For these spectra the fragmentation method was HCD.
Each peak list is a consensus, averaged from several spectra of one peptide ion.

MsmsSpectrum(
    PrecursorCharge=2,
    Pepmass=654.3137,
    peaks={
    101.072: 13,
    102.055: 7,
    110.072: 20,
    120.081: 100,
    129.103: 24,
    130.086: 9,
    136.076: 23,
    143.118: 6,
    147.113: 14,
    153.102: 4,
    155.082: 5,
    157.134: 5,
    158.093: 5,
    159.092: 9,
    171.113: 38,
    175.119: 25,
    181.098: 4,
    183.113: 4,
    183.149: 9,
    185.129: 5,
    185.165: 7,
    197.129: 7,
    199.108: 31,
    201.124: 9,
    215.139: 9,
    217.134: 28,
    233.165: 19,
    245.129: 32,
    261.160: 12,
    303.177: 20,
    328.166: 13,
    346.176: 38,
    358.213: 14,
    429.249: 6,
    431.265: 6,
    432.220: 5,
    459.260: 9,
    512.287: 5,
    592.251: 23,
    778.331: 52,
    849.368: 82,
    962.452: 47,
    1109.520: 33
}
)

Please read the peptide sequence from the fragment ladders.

Precursor at m/z 654.3137 and 2+, hence neutral mass 1306.613 Da.

We read the y series from the C-terminus, starting from water plus a proton (19.018):
y1 175.119: +156.101 = R
y2 303.177: +128.058 = Q
y3 432.220: +129.043 = E
y ion 592.251: +160.031 = possibly C + G (order not shown)
y ion 778.331: +186.080 = W
y ion 849.368: +71.037 = A
y ion 962.452: +113.084 = L/I
y ion 1109.520: +147.068 = F
From the end of the y ladder to the whole peptide (MH+): 198.10 = possibly P + T (order not shown)

The b ions, taken from the N-terminus, build up from a proton (1.007):
b2 199.108: +198.101 = possibly P + T (order not shown)
b3 346.176: +147.068 = F
b4 459.260: +113.084 = L/I

Result: (198.101 Da)FLAW(160.031 Da)EQR, incomplete where a mass is shown. Each L may be isoleucine.

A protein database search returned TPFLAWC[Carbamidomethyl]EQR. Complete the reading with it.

Gap 198.101 -> TP (198.100)
Gap 160.031 -> C[Carbamidomethyl] (160.031)
Its calculated mass is 1306.613 Da, and the precursor gives 1306.613.

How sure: 0.99
Ions assigned:
imm F	120.08
y6	849.37
y5	778.33
y7	962.45
a2	171.11
b3	346.18
y8	1109.52
int. PF	245.13
b2	199.11
int. PF-CO	217.13
y1	175.12
y4	592.25
y2	303.18
int. FL-CO	233.17
int. PFL	358.21
imm Q	101.07
b3-H2O	328.17
int. FL	261.16
b4	459.26
imm W	159.09
imm E	102.06
int. PFLA	429.25
a4	431.27
int. LA-CO	157.13
y1-NH3	158.09
y3	432.22
b5-H2O	512.29
int. LA	185.13
b2-H2O	181.10